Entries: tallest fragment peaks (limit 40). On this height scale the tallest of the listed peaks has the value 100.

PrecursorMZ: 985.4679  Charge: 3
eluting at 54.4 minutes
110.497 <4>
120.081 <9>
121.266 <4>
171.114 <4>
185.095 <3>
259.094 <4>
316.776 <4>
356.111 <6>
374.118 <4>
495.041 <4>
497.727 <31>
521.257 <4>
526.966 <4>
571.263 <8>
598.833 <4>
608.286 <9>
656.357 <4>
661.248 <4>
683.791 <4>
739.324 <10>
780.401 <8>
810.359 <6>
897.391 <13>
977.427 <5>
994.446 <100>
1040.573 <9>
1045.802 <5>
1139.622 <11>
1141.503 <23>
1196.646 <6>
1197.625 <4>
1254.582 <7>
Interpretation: GLEFPHVFIVGMEEDLFPSAMSMNTR
Match confidence: high, 99%
Calculated mass: 2953.3813 Da; Mass error: +0.2 ppm; Protein match: DNA 3'-5' helicase (Celly_2771, F0RB11); Residues: 573-598; Order not fixed by the main ion series: G1-L2, E3-V7, F8-I9, M12-D15, M23-R26
Labelled peaks: imm(F) 120.08; b2 171.11; internal EE 259.09; internal EED-H2O 356.11; internal EED 374.12; y9++ 497.73; y4 521.26; y10++ 571.26; b11++ 598.83; y5 608.29; y6 739.32; b7 780.40; y7 810.36; y8 897.39; y9-NH3 977.43; y9 994.45; b9 1040.57; b10 1139.62; y10 1141.50; b11 1196.65; y11 1254.58

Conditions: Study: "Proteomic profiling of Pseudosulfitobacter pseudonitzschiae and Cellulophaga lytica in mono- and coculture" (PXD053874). The study covers Cellulophaga lytica and Pseudosulfitobacter pseudonitzschiae. Sample details: material: cells from agar colonies; medium: RMAR agar (1.2% agar). For digestion, trypsin was used. Which instrument and fragmentation? Orbitrap Exploris 480 and HCD.